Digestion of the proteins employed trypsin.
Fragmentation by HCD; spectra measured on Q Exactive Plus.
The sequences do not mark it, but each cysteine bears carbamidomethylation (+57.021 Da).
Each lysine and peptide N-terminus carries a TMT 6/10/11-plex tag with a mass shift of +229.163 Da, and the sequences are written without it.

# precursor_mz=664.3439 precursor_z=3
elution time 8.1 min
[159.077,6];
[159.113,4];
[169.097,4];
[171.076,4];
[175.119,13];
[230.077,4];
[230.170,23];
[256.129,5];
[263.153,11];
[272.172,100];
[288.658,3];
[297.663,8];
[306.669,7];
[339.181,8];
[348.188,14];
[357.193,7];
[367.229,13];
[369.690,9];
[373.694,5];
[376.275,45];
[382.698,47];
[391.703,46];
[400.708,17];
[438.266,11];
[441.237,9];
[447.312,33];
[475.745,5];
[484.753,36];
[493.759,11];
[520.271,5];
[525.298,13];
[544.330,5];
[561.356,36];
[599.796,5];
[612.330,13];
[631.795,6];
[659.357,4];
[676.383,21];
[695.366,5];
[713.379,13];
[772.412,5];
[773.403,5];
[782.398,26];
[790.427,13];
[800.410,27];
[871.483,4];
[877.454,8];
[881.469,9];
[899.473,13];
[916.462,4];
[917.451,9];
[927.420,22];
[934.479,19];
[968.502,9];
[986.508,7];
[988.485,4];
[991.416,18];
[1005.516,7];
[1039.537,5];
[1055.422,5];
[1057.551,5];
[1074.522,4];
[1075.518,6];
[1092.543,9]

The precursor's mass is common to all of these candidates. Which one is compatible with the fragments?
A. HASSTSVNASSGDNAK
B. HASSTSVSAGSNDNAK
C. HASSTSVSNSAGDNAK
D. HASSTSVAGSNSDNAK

Answer: B, HASSTSVSAGSNDNAK.

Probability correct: 0.99
Annotation:
159.08 int(AS)
230.08 int(ND)
230.17 tag ion
263.15 b3²⁺
297.66 b4-H2O²⁺
306.67 b4²⁺
348.19 b5-H2O²⁺
357.19 b5²⁺
367.23 b1
376.28 y1
391.70 b6-H2O²⁺
400.71 b6²⁺
438.27 b2
441.24 b7-H2O²⁺
447.31 y2
484.75 b8-H2O²⁺
493.76 b8²⁺
520.27 b9-H2O²⁺
525.30 b3
544.33 y3-NH3
561.36 y3
612.33 b4
659.36 y4-NH3
676.38 y4
695.37 b5-H2O
713.38 b5
772.41 y5-H2O
773.40 y5-NH3
782.40 b6-H2O
790.43 y5
800.41 b6
871.48 a7
877.45 y6
881.47 b7-H2O
899.47 b7
916.46 y7-H2O
917.45 y7-NH3
934.48 y7
968.50 b8-H2O
986.51 b8
988.49 y8-NH3
1005.52 y8
1039.54 b9-H2O
1057.55 b9
1075.52 y9-NH3
1092.54 y9